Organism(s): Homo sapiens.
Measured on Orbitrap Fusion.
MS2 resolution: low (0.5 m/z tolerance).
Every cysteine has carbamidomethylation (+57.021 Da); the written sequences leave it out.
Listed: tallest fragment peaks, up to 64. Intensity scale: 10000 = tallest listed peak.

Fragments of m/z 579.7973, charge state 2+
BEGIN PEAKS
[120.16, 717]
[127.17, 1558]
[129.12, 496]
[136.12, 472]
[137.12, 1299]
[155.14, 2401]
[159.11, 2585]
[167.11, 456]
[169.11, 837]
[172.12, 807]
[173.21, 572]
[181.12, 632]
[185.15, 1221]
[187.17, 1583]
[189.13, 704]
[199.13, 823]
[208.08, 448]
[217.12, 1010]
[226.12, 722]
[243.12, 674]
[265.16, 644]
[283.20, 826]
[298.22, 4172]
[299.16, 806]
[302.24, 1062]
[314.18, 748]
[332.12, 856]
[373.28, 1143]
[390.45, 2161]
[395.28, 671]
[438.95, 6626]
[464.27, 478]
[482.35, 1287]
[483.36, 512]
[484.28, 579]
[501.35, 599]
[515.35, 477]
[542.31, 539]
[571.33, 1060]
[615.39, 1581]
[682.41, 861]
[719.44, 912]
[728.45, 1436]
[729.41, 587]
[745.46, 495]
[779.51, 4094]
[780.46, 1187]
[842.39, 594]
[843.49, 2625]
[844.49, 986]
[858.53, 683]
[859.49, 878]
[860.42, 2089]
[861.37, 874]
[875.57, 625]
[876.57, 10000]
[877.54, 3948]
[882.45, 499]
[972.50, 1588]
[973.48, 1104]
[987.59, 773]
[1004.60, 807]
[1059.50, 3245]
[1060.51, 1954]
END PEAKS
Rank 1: VSEDLNQAFK[Label:13C(6)15N(2)]
Confidence in the match: secure
Monoisotopic mass: 1157.5808 Da | Precursor error: -0.7 ppm | Bond coverage: 9 of 9 | From protein: Cullin-5 (CUL5, Q93034) | Order taken from the database: none
Assigned peaks:
120.16: immonium F
137.12: y1-H2O
155.14: y1
159.11: a2
169.11: b2-H2O
187.17: b2
298.22: b3-H2O
302.24: y2
373.28: y3
484.28: y4-NH3
501.35: y4
615.39: y5
728.45: y6
729.41: y6 iso1
843.49: y7
844.49: y7 iso1
972.50: y8
973.48: y8 iso1
987.59: b9-NH3
1004.60: b9
1059.50: y9
1060.51: y9 iso1